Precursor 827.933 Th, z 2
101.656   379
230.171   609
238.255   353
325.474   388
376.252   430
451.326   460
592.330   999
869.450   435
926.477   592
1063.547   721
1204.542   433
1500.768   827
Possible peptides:
* (+304.21)-ATDHGSESDK(+304.21) (prob. 99%)
Molecular formula: C56[13C]14H113N15[15N]4O26
Calculated monoisotopic mass: 1653.8455 Da
Share of listed intensity explained: 61%
Backbone bonds with an ion: 5 of 9
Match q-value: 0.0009
Precursor neutral mass: 1653.851 Da
Residues the ladder does not order: T2-D3, S6-D9
Fragment ions: 376.252 = b1, 451.326 = y1, 592.330 = b3, 869.450 = y5, 926.477 = y6, 1063.547 = y7, 1204.542 = b9

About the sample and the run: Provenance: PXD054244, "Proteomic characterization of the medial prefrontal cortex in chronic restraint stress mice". The sample comes from Mus musculus. The sample: material: medial prefrontal cortex. The peptides come from proteins digested with trypsin. Recorded on Orbitrap Fusion Lumos.